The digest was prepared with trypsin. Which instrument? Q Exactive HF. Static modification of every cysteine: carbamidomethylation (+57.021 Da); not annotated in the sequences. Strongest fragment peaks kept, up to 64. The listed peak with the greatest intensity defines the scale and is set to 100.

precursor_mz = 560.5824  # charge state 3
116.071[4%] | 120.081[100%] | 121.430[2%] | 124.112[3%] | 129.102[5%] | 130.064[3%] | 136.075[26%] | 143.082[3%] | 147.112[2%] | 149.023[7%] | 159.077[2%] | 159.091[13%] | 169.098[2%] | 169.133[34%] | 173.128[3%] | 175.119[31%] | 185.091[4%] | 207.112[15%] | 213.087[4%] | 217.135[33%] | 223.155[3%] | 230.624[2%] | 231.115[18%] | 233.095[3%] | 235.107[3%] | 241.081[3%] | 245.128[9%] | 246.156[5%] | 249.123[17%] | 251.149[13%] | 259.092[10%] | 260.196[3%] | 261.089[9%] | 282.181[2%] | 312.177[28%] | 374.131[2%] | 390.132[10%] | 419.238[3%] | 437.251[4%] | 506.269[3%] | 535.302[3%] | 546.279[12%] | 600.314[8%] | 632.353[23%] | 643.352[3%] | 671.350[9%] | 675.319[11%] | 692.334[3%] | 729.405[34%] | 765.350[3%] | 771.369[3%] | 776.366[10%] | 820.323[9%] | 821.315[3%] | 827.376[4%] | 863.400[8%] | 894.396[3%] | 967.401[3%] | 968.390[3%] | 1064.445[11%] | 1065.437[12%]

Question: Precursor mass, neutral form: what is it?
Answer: Computed: 1678.725 Da. Method: (m/z − 1.00728) × 3.

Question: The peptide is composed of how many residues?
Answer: A total of 13 residues.

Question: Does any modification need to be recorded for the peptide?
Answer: No modification to report.

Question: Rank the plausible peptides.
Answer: IMEELPFYDDDHR (confident)

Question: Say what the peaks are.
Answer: 175.119 = y1, 312.177 = y2, 820.323 = y6, 967.401 = y7, 1064.445 = y8, 245.128 = b2, 217.135 = a2, 390.132 = internal MEE, 120.081 = immonium F, 136.075 = immonium Y
Another precursor seems to contribute: HLSVYAFSTENWAR (3+), giving 246.156 = y2, 251.149 = b2, 437.251 = b4, 546.279 = y4, 600.314 = b5, 671.350 = b6, 675.319 = y5, 776.366 = y6, 863.400 = y7